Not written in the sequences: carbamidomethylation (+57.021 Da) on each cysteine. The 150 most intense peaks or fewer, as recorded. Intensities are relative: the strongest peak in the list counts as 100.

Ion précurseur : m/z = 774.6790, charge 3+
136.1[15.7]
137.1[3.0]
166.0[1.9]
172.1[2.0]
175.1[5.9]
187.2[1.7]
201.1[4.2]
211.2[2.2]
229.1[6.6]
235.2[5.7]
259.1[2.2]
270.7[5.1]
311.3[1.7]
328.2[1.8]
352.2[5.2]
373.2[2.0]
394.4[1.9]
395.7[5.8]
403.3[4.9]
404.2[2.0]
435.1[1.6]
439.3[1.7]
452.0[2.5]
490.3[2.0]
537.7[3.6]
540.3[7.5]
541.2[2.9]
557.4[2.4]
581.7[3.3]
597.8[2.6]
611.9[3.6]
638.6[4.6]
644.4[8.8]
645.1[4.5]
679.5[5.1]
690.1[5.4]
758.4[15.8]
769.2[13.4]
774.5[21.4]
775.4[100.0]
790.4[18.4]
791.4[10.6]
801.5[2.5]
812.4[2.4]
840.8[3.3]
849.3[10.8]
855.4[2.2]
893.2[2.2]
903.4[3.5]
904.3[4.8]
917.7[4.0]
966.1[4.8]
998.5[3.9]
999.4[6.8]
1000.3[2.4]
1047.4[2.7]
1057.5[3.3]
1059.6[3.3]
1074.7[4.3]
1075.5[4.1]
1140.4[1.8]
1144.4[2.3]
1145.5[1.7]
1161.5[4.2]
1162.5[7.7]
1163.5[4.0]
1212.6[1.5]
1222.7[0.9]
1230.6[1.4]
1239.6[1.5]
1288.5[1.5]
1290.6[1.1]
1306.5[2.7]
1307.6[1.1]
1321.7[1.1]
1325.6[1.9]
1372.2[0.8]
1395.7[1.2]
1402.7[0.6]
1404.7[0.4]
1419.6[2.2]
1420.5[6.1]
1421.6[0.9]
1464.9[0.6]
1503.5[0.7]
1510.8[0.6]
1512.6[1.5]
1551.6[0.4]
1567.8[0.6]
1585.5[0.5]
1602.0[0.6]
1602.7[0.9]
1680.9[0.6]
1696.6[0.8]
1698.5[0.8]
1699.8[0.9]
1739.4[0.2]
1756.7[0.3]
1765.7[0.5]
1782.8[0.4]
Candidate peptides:
#1 [Acetyl]-GEYPHWDAYSGNLSYHVER: 80%
Precursor neutral mass: 2321.015 Da
Peak labels: 136.1 -> immonium Y, 175.1 -> y1, 201.1 -> a2, 229.1 -> b2, 270.7 -> y4^2, 352.2 -> y5^2, 395.7 -> y6^2, 403.3 -> y3, 537.7 -> y9^2, 540.3 -> y4, 541.2 -> y4 isotope, 644.4 -> b11-H2O^2 or y16^3, 790.4 -> y6, 791.4 -> y6 isotope, 801.5 -> b14-H2O^2, 812.4 -> b6, 849.3 -> y14^2, 903.4 -> y7, 917.7 -> y15^2, 966.1 -> y16^2, 998.5 -> b8, 1047.4 -> y17^2, 1057.5 -> y9-NH3, 1074.7 -> b18^2, 1230.6 -> b10-H2O, 1395.7 -> y12, 1419.6 -> b12, 1510.8 -> y13, 1602.7 -> b14-NH3, 1696.6 -> y14, 1765.7 -> b15-NH3, 1782.8 -> b15

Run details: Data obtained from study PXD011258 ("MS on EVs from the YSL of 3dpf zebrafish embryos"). Species sampled: Danio rerio. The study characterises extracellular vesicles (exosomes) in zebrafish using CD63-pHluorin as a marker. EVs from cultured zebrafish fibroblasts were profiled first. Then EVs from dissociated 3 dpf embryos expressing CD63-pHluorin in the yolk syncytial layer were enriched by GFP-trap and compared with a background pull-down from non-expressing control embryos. The sample: material: extracellular vesicles. Proteins were subjected to digestion with trypsin. MS2 spectra: HCD, acquired on LTQ Orbitrap. Fragments were measured at unit resolution, so match them within 0.5 m/z.